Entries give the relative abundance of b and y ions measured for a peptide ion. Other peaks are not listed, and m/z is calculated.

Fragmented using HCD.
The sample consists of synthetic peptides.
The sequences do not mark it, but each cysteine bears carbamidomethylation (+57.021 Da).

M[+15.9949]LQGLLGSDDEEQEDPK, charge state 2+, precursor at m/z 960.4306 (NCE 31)
147.11/6.9 "y1";
244.17/95.7 "y2";
261.13/33.4 "b2";
359.19/11.6 "y3";
389.19/46.0 "b3";
446.21/32.1 "b4";
488.24/8.7 "y4";
559.29/30.0 "b5";
616.29/15.3 "y5";
672.37/6.6 "b6";
745.34/11.2 "y6";
874.38/19.1 "y7";
989.41/11.6 "y8";
1104.43/15.6 "y9";
1191.46/21.5 "y10";
1248.49/100.0 "y11";
1361.57/51.7 "y12";
1474.65/7.4 "y13";
1531.68/25.9 "y14";
1659.73/2.8 "y15"

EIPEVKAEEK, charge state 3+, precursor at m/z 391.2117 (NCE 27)
147.11/5.7 "y1";
238.62/0.8 "y4^2";
243.13/2.3 "b2";
276.16/8.4 "y2";
302.67/1.7 "y5^2";
352.20/4.4 "y6^2";
405.20/1.6 "y3";
416.72/4.9 "y7^2";
465.25/100.0 "y8^2";
476.24/8.1 "y4";
513.26/0.6 "b9^2";
521.79/0.4 "y9^2";
604.33/8.1 "y5";
703.40/16.6 "y6";
832.44/8.2 "y7"

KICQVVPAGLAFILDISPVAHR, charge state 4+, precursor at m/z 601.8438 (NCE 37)
175.12/50.7 "y1";
290.17/16.6 "y5^2";
312.18/14.2 "y2";
333.69/15.4 "y6^2";
383.21/13.7 "y3";
390.23/14.8 "y7^2";
482.28/12.6 "y4";
504.29/15.0 "y9^2";
530.28/54.6 "b4";
579.34/85.4 "y5";
629.34/100.0 "b5";
666.37/97.1 "y6";
699.40/13.8 "b13^2";
728.41/53.9 "b6";
779.45/66.9 "y7";
838.98/13.7 "y16^2";
894.48/65.0 "y8";
953.52/17.4 "b9";
1007.56/62.3 "y9";
1120.65/40.6 "y10";
1267.72/36.2 "y11";
1338.75/18.9 "y12"

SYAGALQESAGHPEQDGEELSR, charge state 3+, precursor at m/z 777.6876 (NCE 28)
175.12/19.9 "y1";
251.10/84.0 "b2";
322.14/16.9 "b3";
379.16/15.1 "b4";
450.20/19.3 "b5";
563.28/12.1 "b6";
580.26/15.7 "y10^2";
690.34/21.6 "y6";
691.34/12.4 "b7";
712.82/19.7 "y13^2";
756.34/60.8 "y14^2";
820.86/64.1 "y15^2";
821.36/32.4 "b16^2";
884.89/55.6 "y16^2";
941.43/89.1 "y17^2";
976.95/24.8 "y18^2";
1005.46/85.4 "y19^2";
1040.98/100.0 "y20^2";
1159.52/60.7 "y10"

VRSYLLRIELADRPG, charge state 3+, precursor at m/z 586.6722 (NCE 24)
173.09/49.1 "y2";
256.18/11.6 "b2";
329.19/62.9 "y3";
444.77/41.6 "b7^2";
515.26/14.2 "y5";
565.84/55.0 "b9^2";
628.34/42.9 "y6";
657.90/12.1 "b11^2";
715.41/100.0 "b12^2";
751.92/51.4 "y13^2";
870.47/11.5 "y8"

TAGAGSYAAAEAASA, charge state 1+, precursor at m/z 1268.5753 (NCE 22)
590.28/13.8 "y7";
608.27/9.5 "b7";
661.32/34.7 "y8";
679.30/22.1 "b8";
750.34/37.8 "b9";
821.38/40.6 "b10";
824.38/7.7 "y9";
950.42/74.6 "b11";
1021.46/78.2 "b12";
1092.50/100.0 "b13";
1096.49/18.5 "y13";
1179.53/59.3 "b14"

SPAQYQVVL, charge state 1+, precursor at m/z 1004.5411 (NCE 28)
185.09/5.7 "b2";
231.17/0.9 "y2";
256.13/7.6 "b3";
330.24/1.3 "y3";
384.19/53.6 "b4";
458.30/3.9 "y4";
547.25/41.2 "b5";
621.36/2.8 "y5";
675.31/69.5 "b6";
749.42/1.9 "y6";
774.38/100.0 "b7";
873.45/43.8 "b8"

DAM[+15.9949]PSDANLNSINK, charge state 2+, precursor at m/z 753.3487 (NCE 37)
147.11/31.3 "y1";
187.07/100.0 "b2";
261.16/97.7 "y2";
334.11/83.6 "b3";
374.24/20.3 "y3";
461.27/41.7 "y4";
575.31/51.6 "y5";
586.80/16.1 "y11^2";
688.40/24.1 "y6";
802.44/20.9 "y7";
873.48/29.7 "y8";
988.51/22.8 "y9";
1075.54/25.0 "y10";
1172.59/94.2 "y11"